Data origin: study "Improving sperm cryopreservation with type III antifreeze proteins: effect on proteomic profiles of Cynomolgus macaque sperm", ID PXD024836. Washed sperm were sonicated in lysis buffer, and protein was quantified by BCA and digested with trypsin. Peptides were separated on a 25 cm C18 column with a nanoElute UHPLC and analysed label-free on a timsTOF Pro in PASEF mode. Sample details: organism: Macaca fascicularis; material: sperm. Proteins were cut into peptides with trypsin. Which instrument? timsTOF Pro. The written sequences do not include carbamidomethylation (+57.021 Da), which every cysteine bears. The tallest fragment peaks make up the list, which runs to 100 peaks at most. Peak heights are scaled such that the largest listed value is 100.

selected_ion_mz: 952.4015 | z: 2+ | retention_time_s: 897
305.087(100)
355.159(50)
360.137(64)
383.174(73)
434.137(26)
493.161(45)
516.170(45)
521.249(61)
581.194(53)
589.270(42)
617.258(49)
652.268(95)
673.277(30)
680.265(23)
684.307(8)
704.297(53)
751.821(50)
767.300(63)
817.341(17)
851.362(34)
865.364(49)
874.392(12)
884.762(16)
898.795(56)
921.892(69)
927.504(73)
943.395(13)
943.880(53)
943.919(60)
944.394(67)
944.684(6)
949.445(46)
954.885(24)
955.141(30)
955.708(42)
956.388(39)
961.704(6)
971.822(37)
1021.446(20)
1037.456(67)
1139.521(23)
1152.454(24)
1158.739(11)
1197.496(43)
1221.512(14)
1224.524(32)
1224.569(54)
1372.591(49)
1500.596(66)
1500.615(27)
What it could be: {"CSGVEFSTSGHAYTDTGK": "70%"}
Annotation:
- b3, 305.087
- y5, 521.249
- a6, 652.268
- b6, 680.265
- y6, 684.307
- b7, 767.300
- y8-H2O, 874.392
- prec-H2O 2+, 943.395
- prec-NH3 2+, 943.880
- y9, 949.445
- y12, 1224.569